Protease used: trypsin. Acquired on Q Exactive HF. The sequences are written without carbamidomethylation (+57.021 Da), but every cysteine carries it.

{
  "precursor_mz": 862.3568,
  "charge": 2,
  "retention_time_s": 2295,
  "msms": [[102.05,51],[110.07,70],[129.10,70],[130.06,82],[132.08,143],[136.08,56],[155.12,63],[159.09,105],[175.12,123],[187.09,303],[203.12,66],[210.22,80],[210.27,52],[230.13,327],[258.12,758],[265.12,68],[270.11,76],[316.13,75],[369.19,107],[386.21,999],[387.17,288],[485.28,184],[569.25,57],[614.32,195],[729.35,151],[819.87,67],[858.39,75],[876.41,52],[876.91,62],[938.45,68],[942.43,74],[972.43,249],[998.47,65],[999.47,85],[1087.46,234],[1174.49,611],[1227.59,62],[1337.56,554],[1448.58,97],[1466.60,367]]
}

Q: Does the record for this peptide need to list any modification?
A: None to report.

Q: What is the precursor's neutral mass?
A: M = (m/z − 1.00728) × 2 = 1722.699 Da.

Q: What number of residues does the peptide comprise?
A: Length: 14 residues.

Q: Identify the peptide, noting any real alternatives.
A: AWEYSDNEDEVPNR
How sure: very likely

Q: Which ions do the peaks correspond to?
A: y3 (386.21); b2 (258.12); y10 (1174.49); y11 (1337.56); y12 (1466.60); a2 (230.13); b3 (387.17); y8 (972.43); y9 (1087.46); y5 (614.32); y4 (485.28); y6 (729.35); y1 (175.12); y3-NH3 (369.19); imm. W (159.09); y12-H2O (1448.58); int(WE) (316.13); y7 (858.39); imm. Y (136.08); imm. E (102.05)

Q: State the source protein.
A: Lamina-associated polypeptide 2-like isoform X1 (LOC116301086, A0A6P8IGT1, Actinia tenebrosa), residues 151 to 164.